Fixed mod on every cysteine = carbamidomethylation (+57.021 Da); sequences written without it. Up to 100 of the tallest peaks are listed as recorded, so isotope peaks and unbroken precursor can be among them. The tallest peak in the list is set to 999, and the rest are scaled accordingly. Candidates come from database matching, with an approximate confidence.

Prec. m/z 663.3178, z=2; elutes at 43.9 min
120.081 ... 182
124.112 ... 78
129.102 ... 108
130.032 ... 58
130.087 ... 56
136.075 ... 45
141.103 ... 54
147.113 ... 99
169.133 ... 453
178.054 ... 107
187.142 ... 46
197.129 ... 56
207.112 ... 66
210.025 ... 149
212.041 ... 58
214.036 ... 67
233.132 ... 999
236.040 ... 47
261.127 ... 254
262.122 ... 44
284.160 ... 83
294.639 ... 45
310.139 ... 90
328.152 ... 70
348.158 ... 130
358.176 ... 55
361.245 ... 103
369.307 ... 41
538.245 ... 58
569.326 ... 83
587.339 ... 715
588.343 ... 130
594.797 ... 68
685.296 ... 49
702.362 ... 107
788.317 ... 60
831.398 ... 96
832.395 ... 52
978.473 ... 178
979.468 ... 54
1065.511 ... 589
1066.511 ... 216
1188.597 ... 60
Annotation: imm F 120.081; y1-18 129.102; y1-17 130.087; y1 147.113; b2-64 197.129; a2 233.132; b2 261.127; b3-64 284.160; internal PET-18 310.139; internal PET 328.152; b3 348.158; y3 361.245; y5-18 569.326; y5 587.339; y5 M+1 588.343; y6 702.362; y7 831.398; y7 M+1 832.395; y8 978.473; y8 M+1 979.468; y9 1065.511; y9 M+1 1066.511
Possible sequences:
1. M[+15.9949]ISFEDPETIK (0.99)
Calculated monoisotopic mass: 1324.6221 Da | Precursor mass error: -0.8 ppm | Explained intensity: 72% | Bond coverage: 7 of 10 | Stretches of unproven order: M1-I2, P7-E8, T9-I10

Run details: Cleaved with trypsin. The mass spectrometer used was Q Exactive, with HCD as the fragmentation method.